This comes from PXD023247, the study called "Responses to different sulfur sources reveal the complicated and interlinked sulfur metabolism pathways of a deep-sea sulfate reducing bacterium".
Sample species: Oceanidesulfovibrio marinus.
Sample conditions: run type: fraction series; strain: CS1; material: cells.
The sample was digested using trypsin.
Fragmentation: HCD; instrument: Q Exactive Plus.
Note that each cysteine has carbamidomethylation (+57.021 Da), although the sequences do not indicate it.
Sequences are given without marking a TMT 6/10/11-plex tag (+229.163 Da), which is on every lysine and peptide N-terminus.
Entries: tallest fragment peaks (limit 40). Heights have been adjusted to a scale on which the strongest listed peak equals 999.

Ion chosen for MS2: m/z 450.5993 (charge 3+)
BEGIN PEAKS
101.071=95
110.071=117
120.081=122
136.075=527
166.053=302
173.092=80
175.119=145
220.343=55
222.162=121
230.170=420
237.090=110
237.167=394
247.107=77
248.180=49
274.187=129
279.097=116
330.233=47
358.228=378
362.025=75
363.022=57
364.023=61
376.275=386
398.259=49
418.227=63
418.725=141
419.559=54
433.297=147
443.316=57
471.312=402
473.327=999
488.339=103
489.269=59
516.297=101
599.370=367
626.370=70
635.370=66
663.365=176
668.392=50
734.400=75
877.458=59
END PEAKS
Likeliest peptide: QIQYDPK [strong]
Modified residues: only the fixed ones
Chemical formula: C56[13C]8H102N12[15N]2O17
Precursor error: +0.3 ppm
Matched intensity: 62%
Bond coverage: 5 of 6
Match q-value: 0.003
Observed mass: 1348.776 Da
Fragment annotation: {"101.071": "immonium Q", "136.075": "immonium Y", "230.170": "tag ion", "237.167": "y2^2+", "279.097": "YD internal", "330.233": "a1", "358.228": "b1", "376.275": "y1", "443.316": "a2", "471.312": "b2", "473.327": "y2", "599.370": "b3", "877.458": "b5"}